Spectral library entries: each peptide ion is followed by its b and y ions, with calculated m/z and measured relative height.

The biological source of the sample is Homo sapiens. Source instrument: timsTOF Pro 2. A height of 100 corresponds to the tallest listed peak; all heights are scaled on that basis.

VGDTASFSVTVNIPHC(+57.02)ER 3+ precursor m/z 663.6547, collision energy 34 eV
1. 272.124 40 b3
2. 301.129 46 y4^2
3. 349.656 86 y5^2
4. 406.198 36 y6^2
5. 444.209 23 b5
6. 463.219 40 y7^2
7. 464.192 27 y3
8. 531.241 18 b6
9. 563.277 27 y9^2
10. 601.251 31 y4
11. 612.811 32 y10^2
12. 656.327 48 y11^2
13. 678.309 26 b7
14. 698.304 68 y5
15. 729.862 22 y12^2
16. 763.386 33 b15^2
17. 765.341 14 b8
18. 773.378 100 y13^2
19. 808.896 40 y14^2
20. 811.388 29 y6
21. 859.420 33 y15^2
22. 864.410 26 b9
23. 916.933 55 y16^2
24. 925.431 43 y7
25. 945.444 45 y17^2
26. 965.457 8 b10
27. 1024.499 13 y8
28. 1125.547 51 y9
29. 1178.569 12 b12
30. 1224.615 20 y10
31. 1311.647 16 y11
32. 1545.748 14 y13

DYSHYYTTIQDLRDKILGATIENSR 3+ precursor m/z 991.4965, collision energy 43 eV
1. 503.188 43 b4
2. 537.301 54 y10^2
3. 601.349 81 y11^2
4. 618.321 46 y5
5. 666.252 42 b5
6. 719.368 48 y6
7. 790.405 17 y7
8. 793.455 100 y14^2
9. 847.427 42 y8
10. 886.400 40 b14^2
11. 914.997 68 y16^2
12. 960.511 40 y9
13. 971.539 6 y17^2
14. 1063.531 48 b17^2
15. 1073.595 33 y10
16. 1154.119 66 y20^2
17. 1235.651 37 y21^2
18. 1387.580 47 b11

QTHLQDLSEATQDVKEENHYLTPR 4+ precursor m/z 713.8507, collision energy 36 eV
1. 367.172 79 b3
2. 450.738 43 y7^2
3. 480.257 43 b4
4. 486.303 79 y4
5. 562.273 89 b10^2
6. 608.315 57 b5
7. 649.367 100 y5
8. 723.342 7 b6
9. 734.339 71 b13^2
10. 750.876 58 y12^2
11. 814.905 8 y13^2
12. 836.426 91 b7
13. 900.947 24 y15^2
14. 912.442 50 b16^2
15. 1029.511 29 y8
16. 1033.985 67 b18^2
17. 1052.501 59 b9

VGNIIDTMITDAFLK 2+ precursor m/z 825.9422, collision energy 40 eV
1. 271.140 41 b3
2. 384.224 58 b4
3. 407.265 42 y3
4. 478.302 17 y4
5. 497.308 100 b5
6. 593.329 26 y5
7. 612.335 65 b6
8. 694.377 60 y6
9. 713.383 50 b7
10. 807.461 41 y7
11. 844.423 12 b8
12. 938.502 53 y8
13. 957.507 51 b9
14. 1039.549 29 y9
15. 1058.555 47 b10
16. 1154.576 32 y10
17. 1267.660 49 y11
18. 1380.744 16 y12

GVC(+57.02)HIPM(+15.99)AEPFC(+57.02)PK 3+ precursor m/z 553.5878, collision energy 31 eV
1. 404.196 21 y3
2. 546.746 88 y9^2
3. 551.265 45 y4
4. 567.271 97 b5
5. 648.317 100 y5
6. 811.359 40 b7
7. 848.397 33 y7
8. 882.396 58 b8
9. 1092.485 57 y9